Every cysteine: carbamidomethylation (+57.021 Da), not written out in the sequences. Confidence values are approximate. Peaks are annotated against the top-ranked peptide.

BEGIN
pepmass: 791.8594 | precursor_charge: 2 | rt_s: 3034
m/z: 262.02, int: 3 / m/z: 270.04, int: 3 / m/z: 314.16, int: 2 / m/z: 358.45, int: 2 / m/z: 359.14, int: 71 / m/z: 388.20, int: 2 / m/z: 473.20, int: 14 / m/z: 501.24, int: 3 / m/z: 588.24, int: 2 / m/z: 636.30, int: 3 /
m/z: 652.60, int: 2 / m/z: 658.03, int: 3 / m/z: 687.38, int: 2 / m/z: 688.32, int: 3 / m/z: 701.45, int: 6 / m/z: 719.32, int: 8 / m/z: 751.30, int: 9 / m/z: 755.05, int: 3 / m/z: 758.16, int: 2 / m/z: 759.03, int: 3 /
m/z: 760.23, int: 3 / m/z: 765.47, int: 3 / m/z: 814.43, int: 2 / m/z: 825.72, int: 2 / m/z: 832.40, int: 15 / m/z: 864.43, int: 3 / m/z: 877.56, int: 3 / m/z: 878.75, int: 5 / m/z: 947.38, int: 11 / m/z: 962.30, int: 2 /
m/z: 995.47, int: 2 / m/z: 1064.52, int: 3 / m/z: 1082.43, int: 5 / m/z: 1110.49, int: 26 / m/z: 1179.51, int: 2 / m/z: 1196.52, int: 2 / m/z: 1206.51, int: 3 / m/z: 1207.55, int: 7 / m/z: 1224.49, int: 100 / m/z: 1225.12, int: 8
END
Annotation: 262.02 y2 | 359.14 y3 | 473.20 y4 | 636.30 y5 | 751.30 y6 | 864.43 y7 | 995.47 y8 | 388.20 b3 | 501.24 b4 | 588.24 b5 | 719.32 b6 | 832.40 b7 | 947.38 b8 | 1110.49 b9 | 1224.49 b10 | 1064.52 y9-H2O | 814.43 b7-H2O | 1206.51 b10-H2O | 1207.55 b10-NH3 | 1196.52 a10
Match: YSHISMLDYNPKD, 99%
PTMs: none
Explained intensity: 82%
Cleavages seen: 9 of 12
Precursor neutral mass: 1581.704 Da
Cleavage: one end was not made by the enzyme

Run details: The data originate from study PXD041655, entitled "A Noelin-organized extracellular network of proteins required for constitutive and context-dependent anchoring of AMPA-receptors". Species in the dataset: Mus musculus and Rattus norvegicus. Experimental condition: method: Orbitrap Elite, nanoLC-MS/MS, CID top-10, positive; genotype: wild type; treatment: affinity purification with anti-His-tag antibody. Digestion of the proteins employed trypsin. Fragmentation = CID. Expect fragment mass errors of up to 0.5 m/z.